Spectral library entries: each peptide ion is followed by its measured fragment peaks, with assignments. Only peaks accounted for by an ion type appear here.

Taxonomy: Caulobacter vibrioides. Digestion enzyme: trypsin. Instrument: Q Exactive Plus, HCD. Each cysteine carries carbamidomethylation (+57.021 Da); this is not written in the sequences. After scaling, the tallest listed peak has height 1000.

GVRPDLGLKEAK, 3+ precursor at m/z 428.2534
<peaks>
101.1079: 32 imm K
102.0553: 29 imm E
112.0873: 21 imm R-NH3
129.1023: 1000 a(2)
130.0863: 148 y(1)-NH3
143.1178: 78 internal LG-CO
147.1126: 159 y(1)
157.0968: 56 b(2)
171.1130: 33 internal LG
200.1387: 33 y(2)-H2O
201.0861: 23 internal EA
213.0871: 37 internal PD
218.1497: 205 y(2)
229.6339: 33 y(4)-NH3^2+
238.1466: 20 y(4)^2+
242.1850: 25 internal LK
263.1418: 20 b(5)^2+
294.6890: 39 y(5)^2+
296.1705: 23 b(3)-NH3
313.1977: 81 b(3)
323.1996: 68 y(6)^2+
329.1813: 127 y(3)-H2O
347.1922: 78 y(3)
369.1872: 47 internal RPD
379.7416: 140 y(7)^2+
457.2760: 32 y(4)-H2O
458.2653: 24 y(4)-NH3
475.2874: 128 y(4)
524.3014: 62 b(10)-H2O^2+
525.2775: 610 b(5)
533.3061: 101 b(10)^2+
555.3198: 22 y(10)-NH3^2+
563.8268: 26 y(10)^2+
568.8262: 30 b(11)^2+
588.3710: 47 y(5)
638.3629: 40 b(6)
645.3928: 125 y(6)
695.3818: 203 b(7)
780.4711: 91 a(8)
808.4664: 115 b(8)
</peaks>
Match confidence: 99%